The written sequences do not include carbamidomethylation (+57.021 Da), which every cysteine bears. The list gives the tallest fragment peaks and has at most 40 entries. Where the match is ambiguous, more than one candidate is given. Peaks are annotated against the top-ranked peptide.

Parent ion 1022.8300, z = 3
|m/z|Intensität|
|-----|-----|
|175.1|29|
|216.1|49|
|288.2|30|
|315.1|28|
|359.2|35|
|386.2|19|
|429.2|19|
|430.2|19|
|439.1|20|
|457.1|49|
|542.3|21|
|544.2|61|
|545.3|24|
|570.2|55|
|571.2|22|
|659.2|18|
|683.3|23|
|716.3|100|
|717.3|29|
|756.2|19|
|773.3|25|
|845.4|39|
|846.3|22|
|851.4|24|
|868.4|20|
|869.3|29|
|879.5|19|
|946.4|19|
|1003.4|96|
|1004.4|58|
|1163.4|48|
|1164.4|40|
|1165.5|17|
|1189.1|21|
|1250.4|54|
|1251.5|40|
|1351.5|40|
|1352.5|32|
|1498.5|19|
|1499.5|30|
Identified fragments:
175.1	y1 +R
288.2	y2 +I
359.2	y3 +A
430.2	y4 +A
544.2	y5 +N
659.2	y6 +D
716.3	y7 +G
845.4	y8 +E
946.4	y9 +T
1003.4	y10 +G
1163.4	y11 +C
1250.4	y12 +S
1351.5	y13 +T
1498.5	y14 +F
216.1	b2 +SQ
315.1	b3 +V
386.2	b4 +A
457.1	b5 +A
570.2	b6 +L
683.3	b7 +L
868.4	b9 +NA
439.1	b5-H2O
851.4	b9-NH3
429.2	a5
542.3	a6
545.3	y5 isotope
571.2	b6 isotope
717.3	y7 isotope
846.3	y8 isotope
1004.4	y10 isotope
1164.4	y11 isotope
1251.5	y12 isotope
1352.5	y13 isotope
Peptide matches:
- SQVAALLNAEDTEIIFTSCGTEGDNAAIR (high, 99%)
Mods: only the fixed ones
Calculated mass: 3065.4612 Da
Precursor mass error: +2.3 ppm
Matched intensity: 88%
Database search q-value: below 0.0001
Residues whose order the peaks leave open: S1-Q2, N8-A9, E10-I15

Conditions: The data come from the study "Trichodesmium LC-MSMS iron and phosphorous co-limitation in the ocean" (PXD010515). The sample comes from Trichodesmium erythraeum IMS101. Sample details: strain: IMS101. The proteins underwent trypsin digestion. For these measurements the instrument was Orbitrap Fusion. Fragment tolerance: 0.5 m/z.